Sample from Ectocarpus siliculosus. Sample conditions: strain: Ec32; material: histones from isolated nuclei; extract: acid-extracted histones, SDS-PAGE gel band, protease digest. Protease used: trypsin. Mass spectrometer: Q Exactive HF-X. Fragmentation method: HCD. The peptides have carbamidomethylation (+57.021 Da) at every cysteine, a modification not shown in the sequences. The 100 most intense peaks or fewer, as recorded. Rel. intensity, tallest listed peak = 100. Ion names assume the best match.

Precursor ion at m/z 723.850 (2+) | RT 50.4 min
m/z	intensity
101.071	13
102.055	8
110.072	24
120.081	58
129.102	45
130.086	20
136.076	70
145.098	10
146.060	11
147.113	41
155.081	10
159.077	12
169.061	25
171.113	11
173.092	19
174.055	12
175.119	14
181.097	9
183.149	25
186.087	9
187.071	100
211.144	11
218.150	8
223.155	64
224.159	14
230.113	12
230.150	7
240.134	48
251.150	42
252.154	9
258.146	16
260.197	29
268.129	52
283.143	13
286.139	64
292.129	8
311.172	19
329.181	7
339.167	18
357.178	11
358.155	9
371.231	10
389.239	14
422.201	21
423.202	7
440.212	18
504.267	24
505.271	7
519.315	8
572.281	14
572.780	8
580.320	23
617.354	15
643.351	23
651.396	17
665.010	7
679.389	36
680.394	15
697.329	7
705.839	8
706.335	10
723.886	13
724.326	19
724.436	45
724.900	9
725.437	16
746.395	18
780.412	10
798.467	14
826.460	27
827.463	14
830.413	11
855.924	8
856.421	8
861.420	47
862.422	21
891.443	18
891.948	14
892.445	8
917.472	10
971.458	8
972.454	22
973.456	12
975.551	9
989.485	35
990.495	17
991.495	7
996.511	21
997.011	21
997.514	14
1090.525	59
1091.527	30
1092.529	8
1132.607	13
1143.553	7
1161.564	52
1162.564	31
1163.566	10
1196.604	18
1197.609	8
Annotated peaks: 147.113 [y1]; 260.197 [y2]; 389.239 [y3]; 504.267 [y4]; 617.354 [y5]; 746.395 [y6]; 861.420 [y7]; 989.485 [y8]; 1090.525 [y9]; 1161.564 [y10]; 187.071 [b2]; 286.139 [b3]; 357.178 [b4]; 129.102 [y1-H2O]; 130.086 [y1-NH3]; 371.231 [y3-H2O]; 972.454 [y8-NH3]; 1143.553 [y10-H2O]; 572.281 [y10-H2O++]; 169.061 [b2-H2O]; 268.129 [b3-H2O]; 339.167 [b4-H2O]; 440.212 [b5-H2O]; 102.055 [a1]; 159.077 [a2]; 258.146 [a3]; 329.181 [a4]; 145.098 [internal AT-CO]; 155.081 [internal AT-H2O]; 171.113 [internal VA]; 173.092 [internal AT]; 230.113 [internal TQ]; 101.071 [imm(Q)]; 505.271 [y4 isotope]; 572.780 [y10-H2O++ isotope]; 862.422 [y7 isotope]; 973.456 [y8-NH3 isotope]; 990.495 [y8 isotope]; 991.495 [y8 2nd isotope]; 1091.527 [y9 isotope]; 1092.529 [y9 2nd isotope]; 1162.564 [y10 isotope]; 1163.566 [y10 2nd isotope]
First choice: EGVATQDELDEIK [0.99]
Mods: none; Elemental formula: C60H99N15O26; Share of listed intensity explained: 50%; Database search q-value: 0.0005; Source protein: 2-oxoglutarate dehydrogenase, mitochondrial (OGDC, D7FKZ0); Protein positions: 505-517; Organism: Ectocarpus siliculosus